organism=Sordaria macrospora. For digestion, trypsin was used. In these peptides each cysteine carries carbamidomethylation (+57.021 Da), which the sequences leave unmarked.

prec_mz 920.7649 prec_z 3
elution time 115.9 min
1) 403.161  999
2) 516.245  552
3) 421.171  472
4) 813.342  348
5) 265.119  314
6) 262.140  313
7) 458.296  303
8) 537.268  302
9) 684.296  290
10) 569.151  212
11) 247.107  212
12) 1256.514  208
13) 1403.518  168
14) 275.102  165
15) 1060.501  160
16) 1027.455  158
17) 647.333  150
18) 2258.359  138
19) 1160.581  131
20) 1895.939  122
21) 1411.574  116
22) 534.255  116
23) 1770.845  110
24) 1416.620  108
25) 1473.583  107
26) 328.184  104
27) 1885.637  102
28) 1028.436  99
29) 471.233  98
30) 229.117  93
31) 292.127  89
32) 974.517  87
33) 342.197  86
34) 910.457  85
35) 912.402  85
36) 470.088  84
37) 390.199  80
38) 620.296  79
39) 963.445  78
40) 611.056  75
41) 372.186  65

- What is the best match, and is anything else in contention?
  1) EYQLLVDLLEAAM[+15.9949]NNDVEM[+15.9949]FQDK, probability 0.99

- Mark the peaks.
  229.117 internal-DL, 262.140 y(2), 265.119 a(2), 275.102 b(2)-H2O, 292.127 internal-YQ, 328.184 internal-LVD, 372.186 y(3)-H2O, 390.199 y(3), 403.161 b(3)-H2O, 421.171 b(3), 516.245 b(4)-H2O, 534.255 b(4), 537.268 y(4), 647.333 b(5), 684.296 y(5), 813.342 y(6), 912.402 y(7), 963.445 y(8)-CH4SO, 974.517 b(8), 1027.455 y(8), 1473.583 y(12)

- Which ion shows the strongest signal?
  What appears at m/z 403.161 is b(3)-H2O, namely the first 3 residues (EYQ), charge 1+ after loss of water.

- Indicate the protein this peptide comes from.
  Vesicular-fusion protein SEC17 (SMACR_02395, A0A8S8ZJ07), residues 237 to 259.